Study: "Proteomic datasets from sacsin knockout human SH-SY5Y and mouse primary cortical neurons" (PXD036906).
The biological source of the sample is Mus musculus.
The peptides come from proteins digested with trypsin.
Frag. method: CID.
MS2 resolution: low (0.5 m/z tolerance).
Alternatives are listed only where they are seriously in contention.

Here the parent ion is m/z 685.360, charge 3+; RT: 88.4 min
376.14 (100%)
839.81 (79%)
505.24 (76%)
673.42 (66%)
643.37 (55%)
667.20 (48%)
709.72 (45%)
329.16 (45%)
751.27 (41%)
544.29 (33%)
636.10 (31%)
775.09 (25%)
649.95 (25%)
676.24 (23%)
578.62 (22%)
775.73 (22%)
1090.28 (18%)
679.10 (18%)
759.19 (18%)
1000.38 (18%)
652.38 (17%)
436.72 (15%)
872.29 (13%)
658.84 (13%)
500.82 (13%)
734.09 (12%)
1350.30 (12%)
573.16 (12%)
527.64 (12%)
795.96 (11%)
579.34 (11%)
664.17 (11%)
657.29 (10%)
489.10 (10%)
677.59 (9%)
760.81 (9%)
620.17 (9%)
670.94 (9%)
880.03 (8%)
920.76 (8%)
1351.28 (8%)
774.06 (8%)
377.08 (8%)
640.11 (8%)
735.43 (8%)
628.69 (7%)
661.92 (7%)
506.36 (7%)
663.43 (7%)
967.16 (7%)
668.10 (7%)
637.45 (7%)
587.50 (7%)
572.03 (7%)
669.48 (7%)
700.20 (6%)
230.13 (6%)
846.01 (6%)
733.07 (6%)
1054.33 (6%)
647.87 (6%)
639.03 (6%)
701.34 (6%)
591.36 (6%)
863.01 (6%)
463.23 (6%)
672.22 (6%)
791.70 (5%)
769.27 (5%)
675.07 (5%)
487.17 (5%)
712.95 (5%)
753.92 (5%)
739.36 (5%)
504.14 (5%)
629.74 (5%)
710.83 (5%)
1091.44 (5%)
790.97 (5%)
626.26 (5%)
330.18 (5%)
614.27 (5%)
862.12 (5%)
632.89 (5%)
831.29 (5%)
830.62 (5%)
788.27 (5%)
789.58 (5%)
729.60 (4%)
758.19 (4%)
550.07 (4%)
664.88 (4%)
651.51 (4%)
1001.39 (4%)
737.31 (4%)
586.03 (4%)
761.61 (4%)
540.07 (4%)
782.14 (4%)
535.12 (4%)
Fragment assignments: 376.14 is y1, 505.24 is y2, 636.10 is y3, 751.27 is y4, 880.03 is y5, 1054.33 is y7, 527.64 is y7++, 329.16 is b1, 573.16 is b3, 759.19 is b4, 872.29 is b5, 436.72 is b5++, 1000.38 is b6, 500.82 is b6++, 544.29 is b7++, 652.38 is b9++, 709.72 is b10++, 775.09 is b11++, 839.81 is b12++, 487.17 is y2-H2O, 578.62 is b8-H2O++, 643.37 is b9-H2O++, 377.08 is y1 isotope, 506.36 is y2 isotope, 1001.39 is b6 isotope
Candidates: {"[TMT6plex]-VPFWLQSSEDMEK[TMT6plex]": "99%"}
Mods: a TMT 6/10/11-plex tag on the N-terminus and a TMT 6/10/11-plex tag on K13
Formula: C88[13C]8H146N18[15N]2O27S
Calculated monoisotopic mass: 2053.0596 Da
Intensity explained: 52%
Bonds covered: 11 of 12
Measured neutral mass: 2053.058 Da